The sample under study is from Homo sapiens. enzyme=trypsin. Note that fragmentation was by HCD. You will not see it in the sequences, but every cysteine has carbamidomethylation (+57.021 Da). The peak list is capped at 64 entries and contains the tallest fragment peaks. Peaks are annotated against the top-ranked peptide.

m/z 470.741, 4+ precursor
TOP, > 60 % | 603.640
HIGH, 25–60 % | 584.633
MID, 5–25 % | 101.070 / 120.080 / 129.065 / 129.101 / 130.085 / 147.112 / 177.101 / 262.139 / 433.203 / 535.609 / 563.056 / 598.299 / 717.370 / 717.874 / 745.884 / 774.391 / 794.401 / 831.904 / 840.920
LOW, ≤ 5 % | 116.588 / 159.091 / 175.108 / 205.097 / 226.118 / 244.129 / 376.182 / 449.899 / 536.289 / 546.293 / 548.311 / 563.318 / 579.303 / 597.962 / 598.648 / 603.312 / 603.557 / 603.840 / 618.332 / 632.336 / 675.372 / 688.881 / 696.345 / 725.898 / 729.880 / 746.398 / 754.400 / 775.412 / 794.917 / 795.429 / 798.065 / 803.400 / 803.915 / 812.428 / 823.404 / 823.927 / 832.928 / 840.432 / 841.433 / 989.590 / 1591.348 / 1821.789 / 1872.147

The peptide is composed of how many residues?
It contains 16 residues.

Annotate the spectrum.
147.112 y1 | 262.139 y2 | 376.182 y3 | 433.203 y4 | 546.293 y5 | 717.370 y11 2+ | 774.391 y12 2+ | 535.609 y13 3+ | 584.633 y14 3+ | 603.640 y15 3+ | 129.065 b2 | 129.101 y1-H2O | 130.085 y1-NH3 | 244.129 y2-H2O | 794.401 y13-NH3 2+ | 101.070 a2 | 177.101 GF-CO internal | 205.097 GF internal | 120.080 imm F | 159.091 imm W | 717.874 y11 2+ isotope

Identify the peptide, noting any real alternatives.
1) AGFGNLRREFWLGNDK (0.99)

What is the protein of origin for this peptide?
Fibroleukin (FGL2, Q14314), residues 273 to 288.

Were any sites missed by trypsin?
Missed after R7 and R8; count 2.